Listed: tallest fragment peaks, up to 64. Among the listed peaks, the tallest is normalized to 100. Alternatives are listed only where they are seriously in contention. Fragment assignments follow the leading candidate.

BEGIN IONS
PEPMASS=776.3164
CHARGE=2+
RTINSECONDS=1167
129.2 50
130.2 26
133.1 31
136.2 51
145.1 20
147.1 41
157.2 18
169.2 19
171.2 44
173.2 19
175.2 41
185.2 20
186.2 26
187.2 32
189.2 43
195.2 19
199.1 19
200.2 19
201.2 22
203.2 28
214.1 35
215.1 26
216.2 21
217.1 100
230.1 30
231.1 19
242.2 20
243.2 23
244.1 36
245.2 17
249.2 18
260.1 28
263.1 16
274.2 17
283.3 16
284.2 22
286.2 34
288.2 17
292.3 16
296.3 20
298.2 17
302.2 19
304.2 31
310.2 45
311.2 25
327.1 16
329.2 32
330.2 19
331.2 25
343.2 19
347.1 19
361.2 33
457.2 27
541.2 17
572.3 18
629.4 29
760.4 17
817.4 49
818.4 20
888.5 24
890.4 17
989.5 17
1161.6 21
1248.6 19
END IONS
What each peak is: b2 at 217.1, imm Y at 136.2, y1-H2O at 129.2, y7 at 817.4, y2 at 310.2, a2 at 189.2, y1 at 147.1, b3-H2O at 286.2, b3 at 304.2, y5 at 629.4, y3 at 457.2, y8 at 888.5, y11 at 1161.6, y7 isotope at 818.4, y12 at 1248.6, b2-H2O at 199.1, y4 at 572.3, y6 at 760.4, y9 at 989.5
Top hit: TDSSGDTAGMGDFYK
Assignment confidence: 0.99
Could also be: none close
Chemical formula: C64H94N16O27S | Calculated mass: 1550.6195 Da | Precursor mass error: -0.8 ppm | Share of listed intensity explained: 39% | Peptide ends: one end was not made by the enzyme | Order not fixed by the main ion series: T1-D2, G5-D6

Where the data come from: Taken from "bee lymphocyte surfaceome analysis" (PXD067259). Origin (species): Apis mellifera. Sample conditions: material: hemocytes; extract: cell-surface tryptic shaving peptides. Digestion enzyme: trypsin. Data were collected with HCD fragmentation on Orbitrap Exploris 240. Fragments were measured at unit resolution, so match them within 0.5 m/z.